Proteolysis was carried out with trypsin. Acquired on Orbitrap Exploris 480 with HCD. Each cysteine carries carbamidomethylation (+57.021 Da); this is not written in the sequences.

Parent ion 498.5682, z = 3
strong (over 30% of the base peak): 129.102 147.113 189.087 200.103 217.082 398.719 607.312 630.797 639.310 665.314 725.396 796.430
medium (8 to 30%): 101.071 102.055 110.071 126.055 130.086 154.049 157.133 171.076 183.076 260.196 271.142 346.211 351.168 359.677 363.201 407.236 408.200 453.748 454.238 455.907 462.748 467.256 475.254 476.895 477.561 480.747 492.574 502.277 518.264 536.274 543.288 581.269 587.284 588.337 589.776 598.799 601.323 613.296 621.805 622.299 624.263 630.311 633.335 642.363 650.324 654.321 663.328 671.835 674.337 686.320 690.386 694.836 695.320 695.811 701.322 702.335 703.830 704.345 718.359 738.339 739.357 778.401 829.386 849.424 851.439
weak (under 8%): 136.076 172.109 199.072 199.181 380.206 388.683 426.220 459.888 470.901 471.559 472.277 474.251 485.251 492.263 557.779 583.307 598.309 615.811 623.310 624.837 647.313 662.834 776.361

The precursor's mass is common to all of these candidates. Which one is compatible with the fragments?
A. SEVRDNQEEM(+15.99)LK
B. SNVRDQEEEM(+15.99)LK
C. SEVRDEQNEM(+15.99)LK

Selected: A, SEVRDNQEEM(+15.99)LK. Matched fragment ions of the b and y series: 13 for A, 7 for B and 10 for C.

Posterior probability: 0.99
Peak assignments:
147.113 → y1
260.196 → y2
407.236 → y3
536.274 → y4
665.314 → y5
589.776 → y9++
639.310 → y10++
703.830 → y11++
217.082 → b2
587.284 → b5
701.322 → b6
351.168 → b6++
829.386 → b7
129.102 → y1-H2O
130.086 → y1-NH3
472.277 → y4-CH4SO
518.264 → y4-H2O
601.323 → y5-CH4SO
647.313 → y5-H2O
776.361 → y6-NH3
388.683 → y6-NH3++
557.779 → y9-CH4SO++
581.269 → y9-NH3++
607.312 → y10-CH4SO++
630.311 → y10-H2O++
630.797 → y10-NH3++
671.835 → y11-CH4SO++
694.836 → y11-H2O++
695.320 → y11-NH3++
199.072 → b2-H2O
454.238 → b4-H2O
189.087 → a2
101.071 → immonium Q
102.055 → immonium E
Likely also present: AQAHIEAGAK, 2+, precursor 498.27. Ions: b2 200.103, b3 271.142, y4 346.211, b4 408.200, y5 475.254, y6 588.337, b6 650.324, y7 725.396, y8 796.430, b9 849.424